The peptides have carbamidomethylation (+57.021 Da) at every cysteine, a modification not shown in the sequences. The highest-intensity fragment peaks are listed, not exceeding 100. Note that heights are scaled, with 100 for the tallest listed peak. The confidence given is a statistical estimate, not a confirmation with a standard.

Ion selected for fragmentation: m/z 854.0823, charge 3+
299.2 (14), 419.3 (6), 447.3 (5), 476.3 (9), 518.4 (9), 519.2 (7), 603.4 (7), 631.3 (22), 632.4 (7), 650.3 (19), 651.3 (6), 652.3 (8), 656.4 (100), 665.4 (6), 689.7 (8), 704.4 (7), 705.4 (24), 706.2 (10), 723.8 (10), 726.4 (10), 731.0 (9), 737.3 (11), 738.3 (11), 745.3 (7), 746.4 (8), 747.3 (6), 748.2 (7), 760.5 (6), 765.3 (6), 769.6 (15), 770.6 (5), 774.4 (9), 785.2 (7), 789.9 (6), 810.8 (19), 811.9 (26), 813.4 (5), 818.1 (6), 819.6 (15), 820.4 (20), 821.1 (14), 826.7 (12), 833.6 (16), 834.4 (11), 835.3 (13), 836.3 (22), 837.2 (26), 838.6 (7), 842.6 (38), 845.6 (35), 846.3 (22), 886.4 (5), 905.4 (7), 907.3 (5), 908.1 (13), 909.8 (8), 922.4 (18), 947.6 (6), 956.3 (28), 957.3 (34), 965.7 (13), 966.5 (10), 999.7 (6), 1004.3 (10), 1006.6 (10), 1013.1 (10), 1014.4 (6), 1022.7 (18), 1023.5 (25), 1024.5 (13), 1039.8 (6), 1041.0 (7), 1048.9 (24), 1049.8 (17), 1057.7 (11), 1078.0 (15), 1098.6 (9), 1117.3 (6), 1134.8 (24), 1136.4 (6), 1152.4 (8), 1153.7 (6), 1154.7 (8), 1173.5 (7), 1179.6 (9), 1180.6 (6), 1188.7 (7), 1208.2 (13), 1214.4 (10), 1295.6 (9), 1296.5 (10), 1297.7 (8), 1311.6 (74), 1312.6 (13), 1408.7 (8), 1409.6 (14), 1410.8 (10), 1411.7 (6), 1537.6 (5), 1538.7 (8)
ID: LAYVALDYEQELETANSSSSLEK [0.99]
PTMs: none
Calculated mass: 2559.2228 Da
Error: +0.9 ppm
Matched intensity: 24%
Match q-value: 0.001
Neutral mass: 2559.225 Da
Residues the ladder does not order: L1-A2, Y3-V4, E9-E11, A15-N16, S20-K23
Marked peaks:
mz,ion
476.3,y4
650.3,y6
737.3,y7
922.4,y9
1023.5,y10
1152.4,y11
826.7,y15++
908.1,y16++
965.7,y17++
1057.7,y19++
1188.7,y21++
447.3,b4
518.4,b5
631.3,b6
746.4,b7
1295.6,b11
1408.7,b12
1537.6,b13
769.6,b13++
820.4,b14++
999.7,b18++
905.4,y9-NH3
760.5,b13-H2O++
419.3,a4
956.3,b17++ or y17-H2O++
651.3,y6 isotope
1024.5,y10 isotope

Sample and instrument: Species: Ceratopteris richardii. Recorded for this sample: run type: fraction series; material: frond extract; extract: native extract, size exclusion chromatography. Proteolytic enzyme: trypsin. Which instrument? Orbitrap Fusion. MS2 resolution: low (0.5 m/z tolerance).